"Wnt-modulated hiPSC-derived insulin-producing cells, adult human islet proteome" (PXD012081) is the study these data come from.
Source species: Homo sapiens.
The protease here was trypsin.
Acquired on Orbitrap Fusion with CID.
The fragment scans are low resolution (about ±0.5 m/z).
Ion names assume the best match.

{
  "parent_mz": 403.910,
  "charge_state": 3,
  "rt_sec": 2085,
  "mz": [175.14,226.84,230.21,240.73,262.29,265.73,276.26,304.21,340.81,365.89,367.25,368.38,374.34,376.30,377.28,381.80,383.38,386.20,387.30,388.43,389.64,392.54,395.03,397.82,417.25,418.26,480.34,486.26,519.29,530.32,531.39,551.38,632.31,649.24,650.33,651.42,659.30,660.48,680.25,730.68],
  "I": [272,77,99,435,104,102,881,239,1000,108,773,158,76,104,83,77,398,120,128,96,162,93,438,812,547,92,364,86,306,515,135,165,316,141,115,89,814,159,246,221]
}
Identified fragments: 175.14 is y1; 240.73 is b2^2; 265.73 is y4^2; 276.26 is b3^2; 304.21 is y2; 340.81 is b4^2; 365.89 is y6^2; 367.25 is b1; 368.38 is b1 iso1; 417.25 is y3; 418.26 is y3 iso1; 480.34 is b2; 530.32 is y4; 531.39 is y4 iso1; 551.38 is b3; 659.30 is y5; 660.48 is y5 iso1
Candidate: (tmt)-HIAEIIER (99%)
PTMs: a TMT 6/10/11-plex tag on the N-terminus; Calculated monoisotopic mass: 1208.7080 Da; Measured neutral mass: 1208.708 Da; Order not fixed by the main ion series: none